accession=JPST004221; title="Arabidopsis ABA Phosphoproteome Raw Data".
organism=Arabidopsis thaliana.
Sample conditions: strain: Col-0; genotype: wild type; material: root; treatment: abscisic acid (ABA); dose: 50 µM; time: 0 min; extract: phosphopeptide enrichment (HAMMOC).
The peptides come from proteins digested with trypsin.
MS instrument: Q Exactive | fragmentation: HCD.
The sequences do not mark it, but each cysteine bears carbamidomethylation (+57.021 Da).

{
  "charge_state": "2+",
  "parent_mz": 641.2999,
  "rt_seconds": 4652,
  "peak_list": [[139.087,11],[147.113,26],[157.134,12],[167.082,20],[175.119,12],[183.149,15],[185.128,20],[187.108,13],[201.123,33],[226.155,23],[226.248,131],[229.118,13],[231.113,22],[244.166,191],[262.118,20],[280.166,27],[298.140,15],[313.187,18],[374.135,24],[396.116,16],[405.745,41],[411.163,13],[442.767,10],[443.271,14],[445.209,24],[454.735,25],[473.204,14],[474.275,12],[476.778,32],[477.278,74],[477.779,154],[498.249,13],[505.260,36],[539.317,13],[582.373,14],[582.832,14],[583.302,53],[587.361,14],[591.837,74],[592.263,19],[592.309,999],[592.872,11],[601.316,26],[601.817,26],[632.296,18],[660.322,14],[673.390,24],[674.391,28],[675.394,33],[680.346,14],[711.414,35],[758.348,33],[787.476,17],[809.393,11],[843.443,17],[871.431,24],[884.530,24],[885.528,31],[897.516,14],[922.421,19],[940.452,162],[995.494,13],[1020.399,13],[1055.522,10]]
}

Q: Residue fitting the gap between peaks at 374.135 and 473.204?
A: The residue mass of valine (V) is 99.068, which matches the gap of 99.069.

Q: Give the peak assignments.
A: 147.113 = y1 | 244.166 = y2 | 411.163 = y3 | 680.346 = y5 | 809.393 = y6 | 454.735 = y7++ | 374.135 = b3 | 473.204 = b4 | 758.348 = b6 | 871.431 = b7 | 226.155 = y2-H2O | 313.187 = y3-H3PO4 | 582.373 = y5-H3PO4 | 711.414 = y6-H3PO4 | 405.745 = y7-H3PO4++ | 940.452 = b8-H3PO4 | 231.113 = a2 | 445.209 = a4 | 592.309 = prec-H3PO4++ | 632.296 = prec-H2O++ | 201.123 = int(VE-CO) | 229.118 = int(VE)

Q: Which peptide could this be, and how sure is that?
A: {"[Gln->pyro-Glu]-QFDVERLS[Phospho]PK": "confident"}

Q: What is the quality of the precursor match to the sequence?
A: The calculated value is m/z 641.2974, and the resulting error is +3.9 ppm.

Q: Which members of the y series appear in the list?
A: y1, y2, y3, y5, y6 and y7.

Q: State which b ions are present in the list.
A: b3, b4, b6 and b7.